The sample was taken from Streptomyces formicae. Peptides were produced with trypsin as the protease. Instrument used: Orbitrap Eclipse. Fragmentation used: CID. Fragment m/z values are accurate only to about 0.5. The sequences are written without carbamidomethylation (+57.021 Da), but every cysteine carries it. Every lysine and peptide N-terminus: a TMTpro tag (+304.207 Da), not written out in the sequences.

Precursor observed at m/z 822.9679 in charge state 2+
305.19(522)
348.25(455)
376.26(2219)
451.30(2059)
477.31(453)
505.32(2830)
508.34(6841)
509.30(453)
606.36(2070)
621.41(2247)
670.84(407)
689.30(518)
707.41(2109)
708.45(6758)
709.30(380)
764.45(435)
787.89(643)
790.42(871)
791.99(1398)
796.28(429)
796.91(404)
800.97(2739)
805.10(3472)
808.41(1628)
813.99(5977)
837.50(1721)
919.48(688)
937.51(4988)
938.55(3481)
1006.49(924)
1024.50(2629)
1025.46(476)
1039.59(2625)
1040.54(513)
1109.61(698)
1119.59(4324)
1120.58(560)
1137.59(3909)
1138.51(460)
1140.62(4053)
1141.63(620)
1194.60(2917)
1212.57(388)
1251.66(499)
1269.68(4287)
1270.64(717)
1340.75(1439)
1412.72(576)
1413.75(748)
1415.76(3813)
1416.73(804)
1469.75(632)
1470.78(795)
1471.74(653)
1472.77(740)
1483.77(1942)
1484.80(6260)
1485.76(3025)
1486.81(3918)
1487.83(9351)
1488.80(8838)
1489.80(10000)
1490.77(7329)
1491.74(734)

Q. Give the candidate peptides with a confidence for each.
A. AETTTESLGK
Assignment confidence: 99%

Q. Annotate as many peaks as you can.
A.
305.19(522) [unknown]
348.25(455) [a(1)]
376.26(2219) [b(1)]
451.30(2059) [y(1)]
477.31(453) [a(2)]
505.32(2830) [b(2)]
508.34(6841) [y(2)]
509.30(453) [y(2) 13C]
606.36(2070) [b(3)]
621.41(2247) [y(3)]
670.84(407) [unknown]
689.30(518) [b(4)-H2O]
707.41(2109) [b(4)]
708.45(6758) [y(4)]
709.30(380) [y(4) 13C]
764.45(435) [unknown]
787.89(643) [unknown]
790.42(871) [b(5)-H2O]
791.99(1398) [unknown]
796.28(429) [unknown]
796.91(404) [unknown]
800.97(2739) [unknown]
805.10(3472) [unknown]
808.41(1628) [b(5)]
813.99(5977) [parent-H2O^2]
837.50(1721) [y(5)]
919.48(688) [b(6)-H2O]
937.51(4988) [b(6)]
938.55(3481) [y(6)]
1006.49(924) [b(7)-H2O]
1024.50(2629) [b(7)]
1025.46(476) [b(7) 13C]
1039.59(2625) [y(7)]
1040.54(513) [y(7) 13C]
1109.61(698) [a(8)]
1119.59(4324) [b(8)-H2O]
1120.58(560) [unknown]
1137.59(3909) [b(8)]
1138.51(460) [b(8) 13C]
1140.62(4053) [y(8)]
1141.63(620) [y(8) 13C]
1194.60(2917) [b(9)]
1212.57(388) [unknown]
1251.66(499) [y(9)-H2O]
1269.68(4287) [y(9)]
1270.64(717) [y(9) 13C]
1340.75(1439) [unknown]
1412.72(576) [unknown]
1413.75(748) [unknown]
1415.76(3813) [unknown]
1416.73(804) [unknown]
1469.75(632) [unknown]
1470.78(795) [unknown]
1471.74(653) [unknown]
1472.77(740) [unknown]
1483.77(1942) [unknown]
1484.80(6260) [unknown]
1485.76(3025) [unknown]
1486.81(3918) [unknown]
1487.83(9351) [unknown]
1488.80(8838) [unknown]
1489.80(10000) [unknown]
1490.77(7329) [unknown]
1491.74(734) [unknown]

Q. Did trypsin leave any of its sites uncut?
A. No missed cleavages.